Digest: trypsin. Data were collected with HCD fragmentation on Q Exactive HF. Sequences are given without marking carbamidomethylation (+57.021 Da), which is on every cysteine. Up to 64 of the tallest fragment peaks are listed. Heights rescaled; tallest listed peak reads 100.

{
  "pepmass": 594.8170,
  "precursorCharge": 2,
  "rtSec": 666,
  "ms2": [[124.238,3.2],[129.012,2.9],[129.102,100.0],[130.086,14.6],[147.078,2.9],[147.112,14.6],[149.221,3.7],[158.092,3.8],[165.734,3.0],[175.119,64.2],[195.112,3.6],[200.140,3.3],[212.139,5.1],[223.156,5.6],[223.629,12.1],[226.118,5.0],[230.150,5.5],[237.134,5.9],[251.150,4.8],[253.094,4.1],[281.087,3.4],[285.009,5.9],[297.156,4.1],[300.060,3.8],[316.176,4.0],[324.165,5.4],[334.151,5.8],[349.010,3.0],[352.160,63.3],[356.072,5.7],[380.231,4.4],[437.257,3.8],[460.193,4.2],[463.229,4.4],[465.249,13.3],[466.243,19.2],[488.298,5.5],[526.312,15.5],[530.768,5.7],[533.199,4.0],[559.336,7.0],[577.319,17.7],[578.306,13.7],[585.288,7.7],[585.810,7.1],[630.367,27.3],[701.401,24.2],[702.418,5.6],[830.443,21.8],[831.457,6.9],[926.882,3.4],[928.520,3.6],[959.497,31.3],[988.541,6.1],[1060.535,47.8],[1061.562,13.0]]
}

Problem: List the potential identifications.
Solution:
1. KTEEAAAANKR	very strong, 99%

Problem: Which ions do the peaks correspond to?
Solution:
175.119: y1
488.298: y4
559.336: y5
630.367: y6
701.401: y7
830.443: y8
959.497: y9
1060.535: y10
530.768: y10 2+
230.150: b2
158.092: y1-NH3
212.139: b2-H2O
585.810: prec-H2O 2+

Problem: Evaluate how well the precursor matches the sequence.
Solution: The calculated m/z equals 594.8202; accordingly, the error equals -5.4 ppm.

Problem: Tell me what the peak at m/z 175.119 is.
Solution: The ion y1 gives the peak at m/z 175.119; it corresponds to the last residue (R), charge 1+.

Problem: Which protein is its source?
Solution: Chromosome-associated kinesin KIF4 (Kif4, P33174), residues 704 to 714 (shared; other genes: 1).

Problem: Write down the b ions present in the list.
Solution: b2.